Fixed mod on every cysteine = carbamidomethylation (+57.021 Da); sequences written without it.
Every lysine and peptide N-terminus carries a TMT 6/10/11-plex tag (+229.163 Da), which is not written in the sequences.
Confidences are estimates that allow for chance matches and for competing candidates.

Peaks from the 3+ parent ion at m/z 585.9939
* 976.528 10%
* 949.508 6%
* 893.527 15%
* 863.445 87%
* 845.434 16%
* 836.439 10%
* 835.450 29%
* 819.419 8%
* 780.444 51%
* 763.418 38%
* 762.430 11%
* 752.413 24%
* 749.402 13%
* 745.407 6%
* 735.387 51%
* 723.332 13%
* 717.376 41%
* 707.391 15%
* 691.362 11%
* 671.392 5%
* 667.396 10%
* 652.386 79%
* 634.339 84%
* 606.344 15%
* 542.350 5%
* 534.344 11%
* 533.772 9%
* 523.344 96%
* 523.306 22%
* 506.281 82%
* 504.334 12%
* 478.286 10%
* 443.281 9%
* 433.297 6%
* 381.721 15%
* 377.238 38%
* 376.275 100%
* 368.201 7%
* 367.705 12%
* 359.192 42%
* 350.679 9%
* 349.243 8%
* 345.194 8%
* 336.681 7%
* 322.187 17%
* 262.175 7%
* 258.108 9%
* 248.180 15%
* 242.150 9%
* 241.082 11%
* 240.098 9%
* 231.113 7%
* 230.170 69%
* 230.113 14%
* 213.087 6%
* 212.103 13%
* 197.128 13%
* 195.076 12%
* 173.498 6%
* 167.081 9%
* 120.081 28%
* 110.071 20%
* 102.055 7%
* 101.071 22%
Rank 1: FEQTQIQEFK, 0.99
Formula: C75[13C]8H128N16[15N]2O23; Mass error: -0.6 ppm; Explained intensity: 74%; Precursor neutral mass: 1754.960 Da; Order not shown by the fragments: none
Ions assigned:
y1 376.275
y2 523.344
y2²⁺ 262.175
y3 652.386
y4 780.444
y5 893.527
b1 377.238
b2 506.281
b3 634.339
b4 735.387
b5 863.445
b6 976.528
y4-H2O 762.430
y4-NH3 763.418
y4-H2O²⁺ 381.721
b4-H2O 717.376
b5-H2O 845.434
a1 349.243
a2 478.286
a3 606.344
a4 707.391
a5 835.450
int QT-H2O 212.103
int QT 230.113
int EQ-H2O 240.098
int QI 242.150
int EQ 258.108
imm(Q) 101.071
imm(E) 102.055
imm(F) 120.081
tag ion 230.170

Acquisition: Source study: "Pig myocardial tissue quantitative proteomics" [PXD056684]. Sample from Sus scrofa domesticus. Myocardial proteins were digested with trypsin on 30K filters and labelled with TMT10plex. Peptides were separated on a 50 cm C18 nano-column with a 300 min gradient and analysed on an Orbitrap Fusion by DDA with HCD fragmentation. Conditions of this sample: strain: Large White; material: myocardial tissue. Digestion protease: trypsin. Setup: Orbitrap Fusion, HCD.